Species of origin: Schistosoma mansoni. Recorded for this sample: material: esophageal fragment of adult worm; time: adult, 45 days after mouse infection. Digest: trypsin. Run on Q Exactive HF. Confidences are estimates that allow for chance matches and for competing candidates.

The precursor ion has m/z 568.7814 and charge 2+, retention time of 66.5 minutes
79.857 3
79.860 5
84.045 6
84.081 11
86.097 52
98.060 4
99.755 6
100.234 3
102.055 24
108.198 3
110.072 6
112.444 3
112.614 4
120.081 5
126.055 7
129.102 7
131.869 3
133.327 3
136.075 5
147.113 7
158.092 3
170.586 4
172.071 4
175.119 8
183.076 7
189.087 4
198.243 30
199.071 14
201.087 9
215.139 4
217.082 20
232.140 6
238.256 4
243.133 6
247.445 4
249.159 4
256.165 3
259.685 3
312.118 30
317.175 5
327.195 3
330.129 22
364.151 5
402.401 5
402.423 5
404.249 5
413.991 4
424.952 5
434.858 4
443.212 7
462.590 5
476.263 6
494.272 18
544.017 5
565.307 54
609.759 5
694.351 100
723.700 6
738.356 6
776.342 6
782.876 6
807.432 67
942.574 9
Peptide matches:
1) (ac)-ASELEAYVGR - 0.99
Mods: acetylation on the N-terminus
Formula: C49H77N13O18
Explained intensity: 68%
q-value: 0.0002
Order taken from the database: A1-S2, Y7-V8
Fragment ions:
m/z 84.045: E-H2O immonium
m/z 86.097: L/I immonium
m/z 102.055: E immonium
m/z 136.075: Y immonium
m/z 158.092: y1-NH3+
m/z 175.119: y1+
m/z 183.076: b2-H2O+
m/z 189.087: internal SE-CO
m/z 199.071: internal SE-H2O
m/z 201.087: b2+
m/z 215.139: internal EL-CO
m/z 217.082: internal SE
m/z 232.140: y2+
m/z 243.133: internal EL
m/z 312.118: b3-H2O+
m/z 330.129: b3+
m/z 364.151: internal EAY
m/z 443.212: b4+
m/z 476.263: y4-H2O+
m/z 494.272: y4+
m/z 565.307: y5+
m/z 694.351: y6+
m/z 807.432: y7+